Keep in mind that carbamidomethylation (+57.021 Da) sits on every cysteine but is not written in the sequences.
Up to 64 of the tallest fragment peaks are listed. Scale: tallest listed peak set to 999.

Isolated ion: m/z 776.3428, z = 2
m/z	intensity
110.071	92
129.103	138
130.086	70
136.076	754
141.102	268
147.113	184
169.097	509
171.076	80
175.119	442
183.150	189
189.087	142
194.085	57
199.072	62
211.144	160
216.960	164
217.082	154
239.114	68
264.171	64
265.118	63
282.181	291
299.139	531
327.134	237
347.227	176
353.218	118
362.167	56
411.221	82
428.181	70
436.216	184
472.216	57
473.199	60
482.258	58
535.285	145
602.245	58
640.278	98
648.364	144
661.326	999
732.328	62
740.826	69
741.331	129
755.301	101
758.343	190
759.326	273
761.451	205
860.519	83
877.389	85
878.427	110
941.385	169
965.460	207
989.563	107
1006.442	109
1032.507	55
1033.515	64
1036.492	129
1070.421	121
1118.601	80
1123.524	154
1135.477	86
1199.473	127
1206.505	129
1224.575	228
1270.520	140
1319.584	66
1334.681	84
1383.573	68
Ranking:
1) APLAEEWDNM[+15.9949]TMK 0.60
2) APLAEEWDNMTM[+15.9949]K 0.35
Taxon: Homo sapiens; Neutral mass: 1550.671 Da
Fragment ions under the best match:
ion	m/z
y1	147.113
y5	640.278
y6	755.301
y7	941.385
y8	1070.421
y9	1199.473
y10	1270.520
y12 2+	740.826
b2	169.097
b3	282.181
b4	353.218
b5	482.258
y1-H2O	129.103
y1-NH3	130.086
y7-CH4SO	877.389
y9-CH4SO	1135.477
y10-CH4SO	1206.505
b3-H2O	264.171
a2	141.102
internal PLAE	411.221
Probable co-eluting peptide: SESEEEVLLVSSSR (2+), giving y1 175.119, b2 217.082, y4 436.216, y5 535.285, y6 648.364, y7 761.451, y8 860.519, y9 989.563, y10 1118.601, y12 1334.681

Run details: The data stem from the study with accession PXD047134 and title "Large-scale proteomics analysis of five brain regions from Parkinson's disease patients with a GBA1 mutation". The sample derives from Homo sapiens. Tissue lysed in 5% SDS, S-Trap digestion with trypsin, nanoUPLC C18 (T3 HSS) 150 min gradient, Q Exactive HFX, data-dependent acquisition Top20. Peptides were generated by digestion with trypsin. For these spectra the fragmentation method was HCD.